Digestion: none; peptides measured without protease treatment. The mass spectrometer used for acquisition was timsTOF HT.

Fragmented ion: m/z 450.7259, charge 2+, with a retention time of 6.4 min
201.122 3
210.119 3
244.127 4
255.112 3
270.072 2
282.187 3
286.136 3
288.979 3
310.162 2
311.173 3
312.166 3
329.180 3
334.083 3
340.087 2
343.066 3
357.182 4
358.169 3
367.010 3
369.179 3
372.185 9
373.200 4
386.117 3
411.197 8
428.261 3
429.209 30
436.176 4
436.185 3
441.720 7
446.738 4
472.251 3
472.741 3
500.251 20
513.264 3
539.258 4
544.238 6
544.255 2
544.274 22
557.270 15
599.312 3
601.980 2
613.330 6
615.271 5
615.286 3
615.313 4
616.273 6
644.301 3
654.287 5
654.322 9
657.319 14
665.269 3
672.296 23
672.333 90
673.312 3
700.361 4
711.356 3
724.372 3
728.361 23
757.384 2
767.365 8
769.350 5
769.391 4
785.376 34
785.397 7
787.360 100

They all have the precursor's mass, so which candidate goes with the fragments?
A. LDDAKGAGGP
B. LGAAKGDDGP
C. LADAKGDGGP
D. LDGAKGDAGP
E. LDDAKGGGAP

D; LDGAKGDAGP.

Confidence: near certain, 99%
Fragment ions:
244.127,y3
544.274,y6
615.313,y7
672.333,y8
787.360,y9
286.136,b3
357.182,b4
657.319,b7
728.361,b8
785.376,b9
654.322,y8-H2O
769.350,y9-H2O
767.365,b9-H2O
201.122,a2
329.180,a4
700.361,a8
757.384,a9
441.720,precursor-H2O++